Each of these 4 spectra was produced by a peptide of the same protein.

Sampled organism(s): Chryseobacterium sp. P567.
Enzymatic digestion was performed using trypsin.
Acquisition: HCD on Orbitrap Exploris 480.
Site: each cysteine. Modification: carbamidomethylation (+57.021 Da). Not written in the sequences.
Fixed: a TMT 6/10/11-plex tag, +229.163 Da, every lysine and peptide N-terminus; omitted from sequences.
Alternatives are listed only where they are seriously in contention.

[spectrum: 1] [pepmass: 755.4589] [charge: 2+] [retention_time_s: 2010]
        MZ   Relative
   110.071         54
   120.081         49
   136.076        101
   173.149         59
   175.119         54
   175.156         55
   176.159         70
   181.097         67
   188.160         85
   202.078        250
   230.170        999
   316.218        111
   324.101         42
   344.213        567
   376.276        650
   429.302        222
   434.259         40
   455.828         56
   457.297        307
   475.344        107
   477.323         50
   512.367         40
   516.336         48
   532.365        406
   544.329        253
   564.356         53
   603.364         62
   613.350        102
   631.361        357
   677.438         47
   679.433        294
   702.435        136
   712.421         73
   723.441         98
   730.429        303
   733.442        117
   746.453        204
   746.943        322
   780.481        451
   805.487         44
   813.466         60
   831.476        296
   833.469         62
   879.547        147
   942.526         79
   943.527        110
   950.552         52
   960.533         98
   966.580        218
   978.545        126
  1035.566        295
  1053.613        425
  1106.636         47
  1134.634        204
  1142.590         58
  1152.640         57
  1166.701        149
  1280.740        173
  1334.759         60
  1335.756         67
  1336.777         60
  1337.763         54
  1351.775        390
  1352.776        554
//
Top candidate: NLSSVTFGVK
Certainty: confident, 99%
Labelled peaks: 120.081 F immonium, 230.170 tag ion, 316.218 a1+, 344.213 b1+, 376.276 y1+, 429.302 a2+, 457.297 b2+, 475.344 y2+, 516.336 a3+, 532.365 y3+, 544.329 b3+, 603.364 a4+, 613.350 b4-H2O+, 631.361 b4+, 679.433 y4+, 702.435 a5+, 712.421 b5-H2O+, 730.429 b5+, 746.453 prec-H2O++, 746.943 prec-NH3++, 780.481 y5+, 813.466 b6-H2O+, 831.476 b6+, 879.547 y6+, 950.552 a7+, 960.533 b7-H2O+, 966.580 y7+, 978.545 b7+, 1035.566 b8+, 1053.613 y8+, 1106.636 a9+, 1134.634 b9+, 1166.701 y9+

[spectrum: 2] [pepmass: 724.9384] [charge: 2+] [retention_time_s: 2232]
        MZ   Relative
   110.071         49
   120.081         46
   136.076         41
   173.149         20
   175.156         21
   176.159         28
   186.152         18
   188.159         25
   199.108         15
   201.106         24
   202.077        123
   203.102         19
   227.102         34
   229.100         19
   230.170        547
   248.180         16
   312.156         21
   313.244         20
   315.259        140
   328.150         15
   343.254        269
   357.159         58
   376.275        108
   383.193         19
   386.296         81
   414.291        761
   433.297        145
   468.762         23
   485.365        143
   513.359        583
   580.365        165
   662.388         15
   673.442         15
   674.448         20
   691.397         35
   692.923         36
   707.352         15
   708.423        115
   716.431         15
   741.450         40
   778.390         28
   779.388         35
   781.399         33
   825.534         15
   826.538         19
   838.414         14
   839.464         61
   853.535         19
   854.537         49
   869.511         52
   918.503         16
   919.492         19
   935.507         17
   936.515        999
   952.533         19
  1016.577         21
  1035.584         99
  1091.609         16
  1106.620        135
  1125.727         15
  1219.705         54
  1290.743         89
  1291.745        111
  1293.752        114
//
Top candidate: LAVPMQFGK
Certainty: confident, 99%
Labelled peaks: 120.081 F immonium, 201.106 PM-CO internal, 229.100 PM internal, 230.170 tag ion, 315.259 a1+, 343.254 b1+, 357.159 PMQ internal, 376.275 y1+, 386.296 a2+, 414.291 b2+, 433.297 y2+, 468.762 y6++, 485.365 a3+, 513.359 b3+, 580.365 y3+, 691.397 y4-NH3+, 708.423 y4+, 716.431 prec-NH3++, 741.450 b5+, 839.464 y5+, 869.511 b6+, 919.492 y6-NH3+, 936.515 y6+, 1016.577 b7+, 1035.584 y7+, 1106.620 y8+

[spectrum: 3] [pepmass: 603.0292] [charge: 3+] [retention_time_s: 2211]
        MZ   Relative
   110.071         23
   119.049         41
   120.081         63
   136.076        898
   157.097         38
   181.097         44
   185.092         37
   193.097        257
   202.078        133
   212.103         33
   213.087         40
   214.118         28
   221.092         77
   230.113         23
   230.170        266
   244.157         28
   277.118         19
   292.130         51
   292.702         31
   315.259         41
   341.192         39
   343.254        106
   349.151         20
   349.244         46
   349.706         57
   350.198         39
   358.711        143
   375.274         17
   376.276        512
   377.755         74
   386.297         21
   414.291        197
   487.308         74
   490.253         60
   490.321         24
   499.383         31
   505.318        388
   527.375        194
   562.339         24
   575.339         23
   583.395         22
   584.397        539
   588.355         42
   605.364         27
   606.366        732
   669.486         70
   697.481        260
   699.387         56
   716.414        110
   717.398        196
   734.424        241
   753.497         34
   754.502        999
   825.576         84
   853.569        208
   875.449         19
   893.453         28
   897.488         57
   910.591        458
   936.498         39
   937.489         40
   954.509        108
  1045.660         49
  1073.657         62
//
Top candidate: LAIGLGVGYQTEK
Certainty: confident, 99%
Labelled peaks: 136.076 Y immonium, 157.097 GV internal, 193.097 GY-CO internal, 212.103 QT-H2O internal, 214.118 GVG internal, 221.092 GY internal, 230.113 QT internal, 230.170 tag ion, 244.157 y2-H2O++, 292.130 YQ internal, 315.259 a1+, 343.254 b1+, 349.151 GYQ internal, 358.711 y4-H2O++, 376.276 y1+, 386.297 a2+, 414.291 b2+, 487.308 y2-H2O+, 499.383 a3+, 505.318 y2+, 527.375 b3+, 584.397 b4+, 588.355 y3-H2O+, 606.366 y3+, 669.486 a5+, 697.481 b5+, 716.414 y4-H2O+, 717.398 y4-NH3+, 734.424 y4+, 754.502 b6+, 825.576 a7+, 853.569 b7+, 897.488 y5+, 910.591 b8+, 936.498 y6-H2O+, 937.489 y6-NH3+, 954.509 y6+, 1045.660 a9+, 1073.657 b9+

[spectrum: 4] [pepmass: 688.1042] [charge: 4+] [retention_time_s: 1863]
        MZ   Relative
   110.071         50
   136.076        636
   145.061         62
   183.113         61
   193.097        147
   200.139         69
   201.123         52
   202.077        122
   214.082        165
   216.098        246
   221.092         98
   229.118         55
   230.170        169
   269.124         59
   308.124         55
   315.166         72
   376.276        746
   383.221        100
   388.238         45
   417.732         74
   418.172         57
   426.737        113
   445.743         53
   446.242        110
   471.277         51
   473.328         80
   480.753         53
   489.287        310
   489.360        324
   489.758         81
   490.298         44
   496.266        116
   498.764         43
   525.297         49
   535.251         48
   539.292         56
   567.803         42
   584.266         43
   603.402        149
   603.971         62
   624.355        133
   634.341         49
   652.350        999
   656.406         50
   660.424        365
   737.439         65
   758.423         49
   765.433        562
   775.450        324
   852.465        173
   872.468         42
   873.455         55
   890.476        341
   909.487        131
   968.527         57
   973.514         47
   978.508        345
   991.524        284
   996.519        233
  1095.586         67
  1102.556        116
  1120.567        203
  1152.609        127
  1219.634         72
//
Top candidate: GTTYLSGSVGYSQVETN(deam)N(deam)GNLK
Certainty: confident, 99%
Labelled peaks: 136.076 Y immonium, 145.061 SG internal, 183.113 LS-H2O internal, 193.097 GY-CO internal, 201.123 LS internal, 216.098 SQ internal, 221.092 GY internal, 229.118 VE internal, 230.170 tag ion, 308.124 GYS internal, 315.166 SQV internal, 376.276 y1+, 388.238 b2+, 445.743 y6++, 471.277 b3-H2O+, 489.287 b3+, 489.360 y2+, 496.266 y7++, 603.402 y3+, 624.355 a4+, 634.341 b4-H2O+, 652.350 b4+, 660.424 y4+, 737.439 a5+, 758.423 y5-NH3+, 765.433 b5+, 775.450 y5+, 852.465 b6+, 873.455 y6-NH3+, 890.476 y6+, 909.487 b7+, 968.527 a8+, 973.514 y7-H2O+, 978.508 b8-H2O+, 991.524 y7+, 996.519 b8+, 1095.586 b9+, 1102.556 y8-H2O+, 1120.567 y8+, 1152.609 b10+, 1219.634 y9+

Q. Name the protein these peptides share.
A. Porin family protein (EU348_02495, A0A411DI92, Chryseobacterium indologenes).

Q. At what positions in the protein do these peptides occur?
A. GTTYLSGSVGYSQVETNNGNLK (23-44), LAIGLGVGYQTEK (62-74), LAVPMQFGK (121-129), NLSSVTFGVK (204-213).

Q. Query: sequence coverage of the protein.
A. Covered: 54 of 218 residues = 25%.